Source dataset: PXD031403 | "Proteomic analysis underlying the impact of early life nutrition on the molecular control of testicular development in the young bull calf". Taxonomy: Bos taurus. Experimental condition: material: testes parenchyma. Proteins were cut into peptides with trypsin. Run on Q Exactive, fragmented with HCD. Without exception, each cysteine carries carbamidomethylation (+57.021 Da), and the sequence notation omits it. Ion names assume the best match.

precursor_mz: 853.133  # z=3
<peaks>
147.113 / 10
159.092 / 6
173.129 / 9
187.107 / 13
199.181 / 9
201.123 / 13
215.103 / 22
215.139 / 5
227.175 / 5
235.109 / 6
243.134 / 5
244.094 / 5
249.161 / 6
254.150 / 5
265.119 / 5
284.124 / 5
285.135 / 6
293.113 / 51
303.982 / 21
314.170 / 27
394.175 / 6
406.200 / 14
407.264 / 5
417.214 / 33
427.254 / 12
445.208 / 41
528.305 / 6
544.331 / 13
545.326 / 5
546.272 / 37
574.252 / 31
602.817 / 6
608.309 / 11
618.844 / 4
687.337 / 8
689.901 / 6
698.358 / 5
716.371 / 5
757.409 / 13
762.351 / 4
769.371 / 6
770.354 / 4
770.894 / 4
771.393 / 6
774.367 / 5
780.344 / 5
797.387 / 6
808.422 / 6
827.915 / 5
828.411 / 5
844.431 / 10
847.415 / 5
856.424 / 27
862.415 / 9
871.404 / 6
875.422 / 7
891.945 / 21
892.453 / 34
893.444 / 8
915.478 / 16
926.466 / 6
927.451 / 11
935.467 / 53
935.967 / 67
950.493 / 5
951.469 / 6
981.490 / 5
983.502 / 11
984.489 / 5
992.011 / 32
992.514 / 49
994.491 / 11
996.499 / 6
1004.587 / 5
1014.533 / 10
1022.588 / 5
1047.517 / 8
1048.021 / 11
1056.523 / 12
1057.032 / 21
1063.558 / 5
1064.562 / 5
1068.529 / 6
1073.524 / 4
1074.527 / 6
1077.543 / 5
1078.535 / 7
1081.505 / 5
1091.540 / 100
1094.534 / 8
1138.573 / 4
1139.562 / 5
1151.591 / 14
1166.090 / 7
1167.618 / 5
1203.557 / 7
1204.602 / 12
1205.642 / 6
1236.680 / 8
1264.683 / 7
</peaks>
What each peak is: 147.113: y1 | 187.107: a2 | 215.103: b2 | 284.124: PGE internal | 314.170: b3 | 394.175: y3 | 427.254: b4 | 528.305: b5 | 546.272: y10(2+) | 602.817: y11(2+) | 608.309: y5 | 757.409: b7 | 808.422: y7 | 994.491: y9 | 1073.524: y10-H2O | 1091.540: y10 | 1236.680: b12-H2O
Best candidate: DVVLTQTPLSLSVIPGETVTISCK (confidence 99%)
Monoisotopic mass: 2556.3721 Da; Matched intensity: 24%; Backbone bonds with an ion: 12 of 23; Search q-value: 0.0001; Order not shown by the fragments: D1-V2, Q6-T7, P8-V13, G16-E17, T18-V19, T20-I21, S22-C23